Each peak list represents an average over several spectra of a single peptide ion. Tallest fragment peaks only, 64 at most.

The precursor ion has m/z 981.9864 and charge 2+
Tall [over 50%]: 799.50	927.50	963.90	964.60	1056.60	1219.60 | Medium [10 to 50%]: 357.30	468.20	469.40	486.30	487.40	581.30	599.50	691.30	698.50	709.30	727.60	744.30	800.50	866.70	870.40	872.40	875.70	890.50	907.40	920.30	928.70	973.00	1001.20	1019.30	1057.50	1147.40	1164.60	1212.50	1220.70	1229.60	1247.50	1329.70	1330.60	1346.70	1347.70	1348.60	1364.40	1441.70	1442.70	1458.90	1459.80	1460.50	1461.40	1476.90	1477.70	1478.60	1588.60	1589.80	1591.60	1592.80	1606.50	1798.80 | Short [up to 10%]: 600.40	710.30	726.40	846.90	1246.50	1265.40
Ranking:
#1 VNGTDEQYEGATVIEPIK, probability 99%
PTMs: none | Molecular formula: C85H135N21O32 | Theoretical neutral mass: 1961.9582 Da | Intensity explained: 60% | Bonds covered: 13 of 17 | Protein: DNA polymerase delta catalytic subunit (pol3, P30316) | Protein's organism: Schizosaccharomyces pombe | Order taken from the database: V1-N2, T4-D5, P16-K18
Annotated peaks: 357.30 (y3), 486.30 (y4), 599.50 (y5), 698.50 (y6), 799.50 (y7), 870.40 (y8), 927.50 (y9), 1056.60 (y10), 1219.60 (y11), 1347.70 (y12), 1476.90 (y13), 846.90 (y15²⁺), 875.70 (y16²⁺), 744.30 (b7), 907.40 (b8), 1164.60 (b11), 1265.40 (b12), 1477.70 (b14), 581.30 (y5-H2O), 1329.70 (y12-H2O), 726.40 (b7-H2O), 890.50 (b8-NH3), 1147.40 (b11-NH3), 1247.50 (b12-H2O), 1798.80 (b17-H2O), 973.00 (precursor-H2O²⁺), 487.40 (y4 M+1), 600.40 (y5 M+1), 800.50 (y7 M+1), 1057.50 (y10 M+1), 1220.70 (y11 M+1), 1348.60 (y12 M+1), 1478.60 (b14 M+1)

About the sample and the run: organism=Schizosaccharomyces pombe. Fragmentation: CID. Expect fragment mass errors of up to 0.5 m/z.